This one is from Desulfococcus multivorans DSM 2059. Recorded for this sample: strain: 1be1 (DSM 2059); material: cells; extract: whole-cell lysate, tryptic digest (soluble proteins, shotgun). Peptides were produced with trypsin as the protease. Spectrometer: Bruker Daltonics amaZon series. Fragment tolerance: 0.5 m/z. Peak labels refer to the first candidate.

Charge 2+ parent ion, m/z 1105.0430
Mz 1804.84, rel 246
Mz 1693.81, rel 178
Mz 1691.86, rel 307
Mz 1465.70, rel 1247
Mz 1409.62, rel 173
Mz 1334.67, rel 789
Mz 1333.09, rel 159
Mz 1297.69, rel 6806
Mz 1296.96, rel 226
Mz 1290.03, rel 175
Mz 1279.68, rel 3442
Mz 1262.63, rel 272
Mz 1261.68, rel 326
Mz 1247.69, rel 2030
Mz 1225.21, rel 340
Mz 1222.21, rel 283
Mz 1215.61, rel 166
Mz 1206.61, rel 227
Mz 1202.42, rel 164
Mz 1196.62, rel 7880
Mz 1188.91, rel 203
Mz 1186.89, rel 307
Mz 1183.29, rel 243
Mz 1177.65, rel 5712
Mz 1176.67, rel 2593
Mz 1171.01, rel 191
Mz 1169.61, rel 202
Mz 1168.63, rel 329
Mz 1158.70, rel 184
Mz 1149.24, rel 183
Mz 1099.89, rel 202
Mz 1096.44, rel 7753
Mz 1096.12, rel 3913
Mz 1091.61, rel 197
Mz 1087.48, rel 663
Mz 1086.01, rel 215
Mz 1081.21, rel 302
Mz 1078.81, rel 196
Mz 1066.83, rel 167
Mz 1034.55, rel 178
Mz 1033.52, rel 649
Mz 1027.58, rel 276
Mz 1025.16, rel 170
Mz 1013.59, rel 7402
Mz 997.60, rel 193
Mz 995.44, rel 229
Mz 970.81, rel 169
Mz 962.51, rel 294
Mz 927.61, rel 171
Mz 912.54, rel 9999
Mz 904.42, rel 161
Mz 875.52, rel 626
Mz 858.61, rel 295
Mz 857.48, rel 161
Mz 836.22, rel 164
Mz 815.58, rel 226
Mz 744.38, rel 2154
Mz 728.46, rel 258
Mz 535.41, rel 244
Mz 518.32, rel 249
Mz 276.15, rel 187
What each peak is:
518.32: y4
744.38: y6
815.58: y7
912.54: y8
1013.59: y9
1176.67: y10
1247.69: y11
1334.67: y12
728.46: b7
875.52: b8
962.51: b9
1033.52: b10
1196.62: b11
1297.69: b12
1465.70: b14
1691.86: b16
1804.84: b17
857.48: b8-H2O
1279.68: b12-H2O
1168.63: a11
1096.44: prec-H2O²⁺
1034.55: b10+i
ID: EDVAVTLFSAYTPAPEIETR
Certainty: very high
Chemical formula: C99H153N23O34; Monoisotopic mass: 2208.0950 Da; Matched intensity: 76%; Source protein: UspA domain-containing protein (dsmv_1528, S7U0M7); Observed mass: 2208.071 Da